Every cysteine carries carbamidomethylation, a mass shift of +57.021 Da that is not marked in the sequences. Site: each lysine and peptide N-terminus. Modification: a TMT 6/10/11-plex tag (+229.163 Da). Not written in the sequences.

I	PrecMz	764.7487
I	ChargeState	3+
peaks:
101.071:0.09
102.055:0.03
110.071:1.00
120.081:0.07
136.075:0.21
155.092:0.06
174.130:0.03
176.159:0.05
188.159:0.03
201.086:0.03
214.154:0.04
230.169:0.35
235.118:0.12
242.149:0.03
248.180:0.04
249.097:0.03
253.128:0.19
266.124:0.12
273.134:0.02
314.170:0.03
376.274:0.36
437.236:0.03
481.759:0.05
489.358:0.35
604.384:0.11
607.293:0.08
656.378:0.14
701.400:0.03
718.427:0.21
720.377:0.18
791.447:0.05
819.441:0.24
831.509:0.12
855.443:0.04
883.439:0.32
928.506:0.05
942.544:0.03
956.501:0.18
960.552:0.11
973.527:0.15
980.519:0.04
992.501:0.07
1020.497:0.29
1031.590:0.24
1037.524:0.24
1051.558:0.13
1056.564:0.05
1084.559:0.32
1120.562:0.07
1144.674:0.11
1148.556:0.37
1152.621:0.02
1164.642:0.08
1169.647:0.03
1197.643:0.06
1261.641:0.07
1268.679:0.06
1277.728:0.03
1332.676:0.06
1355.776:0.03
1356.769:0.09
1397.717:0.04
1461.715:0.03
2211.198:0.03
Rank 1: M[Oxidation]TELYHQIAELNDIK
Chance of being right: 0.99
Species: Nematostella vectensis
Order taken from the database: M1-E3
Fragment annotation: 376.274 is y1+, 489.358 is y2+, 604.384 is y3+, 718.427 is y4+, 831.509 is y5+, 960.552 is y6+, 1031.590 is y7+, 1144.674 is y8+, 607.293 is b3+, 720.377 is b4+, 883.439 is b5+, 1020.497 is b6+, 1148.556 is b7+, 1261.641 is b8+, 1332.676 is b9+, 1461.715 is b10+, 701.400 is y4-NH3+, 942.544 is y6-H2O+, 656.378 is b4-CH4SO+, 819.441 is b5-CH4SO+, 956.501 is b6-CH4SO+, 1084.559 is b7-CH4SO+, 1197.643 is b8-CH4SO+, 1268.679 is b9-CH4SO+, 1397.717 is b10-CH4SO+, 855.443 is a5+, 992.501 is a6+, 1120.562 is a7+, 201.086 is internal-AE, 214.154 is internal-QI-CO, 242.149 is internal-QI, 266.124 is internal-HQ, 314.170 is internal-IAE, 101.071 is Imm-Q, 102.055 is Imm-E, 110.071 is Imm-H, 136.075 is Imm-Y, 230.169 is tag ion

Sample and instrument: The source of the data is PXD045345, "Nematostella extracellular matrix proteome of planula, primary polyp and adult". The biological material was derived from Nematostella vectensis. Sample details: material: decellularized mesoglea (extracellular matrix). Digest: trypsin. The measurements were made on Q Exactive.